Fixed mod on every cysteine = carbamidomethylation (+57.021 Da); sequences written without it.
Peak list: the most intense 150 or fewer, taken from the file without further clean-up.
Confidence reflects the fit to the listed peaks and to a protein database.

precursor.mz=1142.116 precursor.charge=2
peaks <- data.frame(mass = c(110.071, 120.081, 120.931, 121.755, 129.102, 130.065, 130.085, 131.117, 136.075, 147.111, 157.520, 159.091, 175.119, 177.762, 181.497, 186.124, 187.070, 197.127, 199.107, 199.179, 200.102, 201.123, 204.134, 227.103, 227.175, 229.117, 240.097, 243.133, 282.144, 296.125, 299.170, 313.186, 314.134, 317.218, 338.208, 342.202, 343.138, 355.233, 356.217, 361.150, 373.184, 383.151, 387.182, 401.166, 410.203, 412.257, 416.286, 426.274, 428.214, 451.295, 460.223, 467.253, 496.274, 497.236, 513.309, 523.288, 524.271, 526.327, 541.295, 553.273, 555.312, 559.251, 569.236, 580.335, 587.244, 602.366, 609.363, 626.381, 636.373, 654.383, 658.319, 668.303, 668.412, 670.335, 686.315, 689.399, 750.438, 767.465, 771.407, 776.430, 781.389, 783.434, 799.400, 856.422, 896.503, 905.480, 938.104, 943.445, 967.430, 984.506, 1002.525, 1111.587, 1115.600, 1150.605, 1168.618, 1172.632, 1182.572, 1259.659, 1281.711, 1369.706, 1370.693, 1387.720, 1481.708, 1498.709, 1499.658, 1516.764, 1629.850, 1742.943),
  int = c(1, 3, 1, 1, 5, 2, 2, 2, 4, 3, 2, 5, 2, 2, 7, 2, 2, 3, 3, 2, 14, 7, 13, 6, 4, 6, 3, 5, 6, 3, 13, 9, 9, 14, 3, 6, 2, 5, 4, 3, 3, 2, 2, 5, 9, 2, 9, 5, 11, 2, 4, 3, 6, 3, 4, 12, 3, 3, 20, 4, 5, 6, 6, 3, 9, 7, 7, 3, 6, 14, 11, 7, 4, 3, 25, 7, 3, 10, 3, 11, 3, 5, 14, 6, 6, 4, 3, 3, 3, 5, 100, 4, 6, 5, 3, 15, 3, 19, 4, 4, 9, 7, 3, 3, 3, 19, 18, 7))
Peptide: EVAQLLLEQSGIPESSWVIGK, 0.99
Modifications: none | Molecular formula: C103H167N25O33 | Monoisotopic mass: 2282.2158 Da | Explained intensity: 75% | Bonds covered: 18 of 20 | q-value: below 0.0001 | Neutral mass: 2282.217 Da | Order not fixed by the main ion series: E1-V2, A3-Q4
Fragment assignments: 129.102 y1-18; 130.085 y1-17; 147.111 y1; 159.091 immonium W; 186.124 y2-18; 199.107 int PE-28; 199.179 int LL-28; 200.102 int AQ; 201.123 a2; 204.134 y2; 227.103 int PE; 227.175 int LL; 229.117 b2; 243.133 int LE; 282.144 b3-18; 296.125 int PES-18; 299.170 int VAQ; 313.186 int AQL; 314.134 int PES; 317.218 y3; 338.208 int LLE-18; 343.138 int SSW-18; 355.233 int QLL; 356.217 int LLE; 361.150 int SSW; 373.184 int SWV; 401.166 int PESS; 410.203 b4-18; 412.257 int VAQL; 416.286 y4; 426.274 int AQLL; 428.214 b4; 523.288 b5-18; 524.271 b5-17; 541.295 b5; 587.244 int PESSW; 602.366 y5; 636.373 b6-18; 654.383 b6; 686.315 int PESSWV; 689.399 y6; 750.438 b7-17; 767.465 b7; 776.430 y7; 896.503 b8; 905.480 y8; 984.506 y9-18; 1002.525 y9; 1111.587 b10; 1115.600 y10; 1150.605 b11-18; 1168.618 b11; 1172.632 y11; 1259.659 y12; 1281.711 b12; 1369.706 y13-18; 1370.693 y13-17; 1387.720 y13; 1516.764 y14; 1629.850 y15; 1742.943 y16

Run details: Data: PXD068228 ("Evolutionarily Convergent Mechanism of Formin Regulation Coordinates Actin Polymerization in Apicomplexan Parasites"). The sample analysed here came from Toxoplasma gondii ME49. Sample conditions: strain: ME49; extract: in-gel tryptic digest. Enzyme used for proteolysis: trypsin. Spectra were acquired on Orbitrap Eclipse.